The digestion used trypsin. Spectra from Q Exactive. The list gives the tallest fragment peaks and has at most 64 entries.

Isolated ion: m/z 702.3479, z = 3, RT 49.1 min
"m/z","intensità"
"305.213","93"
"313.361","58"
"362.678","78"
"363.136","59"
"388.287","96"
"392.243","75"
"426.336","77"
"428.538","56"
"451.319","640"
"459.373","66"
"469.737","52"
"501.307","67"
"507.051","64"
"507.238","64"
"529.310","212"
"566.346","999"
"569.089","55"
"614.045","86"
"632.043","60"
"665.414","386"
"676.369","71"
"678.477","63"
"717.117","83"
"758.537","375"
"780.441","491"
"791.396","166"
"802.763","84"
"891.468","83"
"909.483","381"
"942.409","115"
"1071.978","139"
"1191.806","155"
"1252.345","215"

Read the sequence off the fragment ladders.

Precursor (3+) at m/z 702.3479: neutral mass 2104.022 Da.

With water plus a proton (19.018) as the starting point, the y ladder from the C-terminus reads:
y1 451.319: +432.301 = K(+304.21)
y2 566.346: +115.027 = D
y3 665.414: +99.068 = V
y4 780.441: +115.027 = D
y5 909.483: +129.042 = E
Taking the last y ion from MH+ leaves 1195.55 = a gap of unknown composition

b-ion ladder, read starting at the N-terminus, from a single proton (1.007):
b1 392.243: +391.236 = S with the terminal +304.21
b2 529.310: +137.067 = H
b3 676.369: +147.059 = F
b4 791.396: +115.027 = D

Between the cleavages of b 791.396 and y 909.483, by the precursor mass: 405.16 = a gap of unknown composition

Combined: [+304.2071]-SHFD[405.16]EDVDK[+304.2071]. These steps give only the mass of each gap.

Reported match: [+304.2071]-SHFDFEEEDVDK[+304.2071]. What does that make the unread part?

405.16 = FEE (calculated 405.154)
The whole peptide comes to 2104.025 Da, against 2104.022 measured.

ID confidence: 99%
Ion assignments: y1 at 451.319, y2 at 566.346, y3 at 665.414, y4 at 780.441, y5 at 909.483, b1 at 392.243, b2 at 529.310, b3 at 676.369, b4 at 791.396, b5^2 at 469.737, y5-H2O at 891.468, a2 at 501.307, intact tag at 305.213